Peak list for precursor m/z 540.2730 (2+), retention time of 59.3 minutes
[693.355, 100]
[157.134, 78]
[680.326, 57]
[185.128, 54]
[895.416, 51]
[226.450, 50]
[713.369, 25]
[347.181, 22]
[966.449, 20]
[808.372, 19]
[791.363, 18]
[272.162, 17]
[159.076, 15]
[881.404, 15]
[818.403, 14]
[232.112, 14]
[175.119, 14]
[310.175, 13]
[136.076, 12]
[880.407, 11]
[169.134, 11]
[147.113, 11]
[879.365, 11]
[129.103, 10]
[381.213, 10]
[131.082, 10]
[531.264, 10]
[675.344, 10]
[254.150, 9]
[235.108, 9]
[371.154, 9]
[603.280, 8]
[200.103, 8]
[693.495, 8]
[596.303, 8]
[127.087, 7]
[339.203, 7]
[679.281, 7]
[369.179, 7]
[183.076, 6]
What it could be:
#1 LASDPSQSFK, probability 99%
Modified residues: none
Chemical formula: C47H74N12O17
Error: +1.8 ppm
Protein: 17-beta-hydroxysteroid dehydrogenase type 1 (HSD17B1, P14061)
Location: 23-32
Taxon: Homo sapiens
Peaks accounted for: 129.103 y1-H2O, 131.082 internal-AS-CO, 147.113 y1, 157.134 a2, 159.076 internal-AS, 185.128 b2, 235.108 internal-SF, 254.150 b3-H2O, 272.162 b3, 347.181 y6++, 369.179 b4-H2O, 371.154 internal-ASDP, 381.213 y3, 531.264 precursor-H2O++, 596.303 y5, 675.344 y6-H2O, 693.355 y6, 791.363 y7-NH3, 895.416 y8, 966.449 y9

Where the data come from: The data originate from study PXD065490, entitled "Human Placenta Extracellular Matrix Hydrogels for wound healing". Species sampled: Homo sapiens. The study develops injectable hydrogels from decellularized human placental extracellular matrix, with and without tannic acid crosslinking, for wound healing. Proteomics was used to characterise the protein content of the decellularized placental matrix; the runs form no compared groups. The sample: material: decellularized placental extracellular matrix. Protein cleavage by trypsin. For these measurements the instrument was Orbitrap Exploris 480.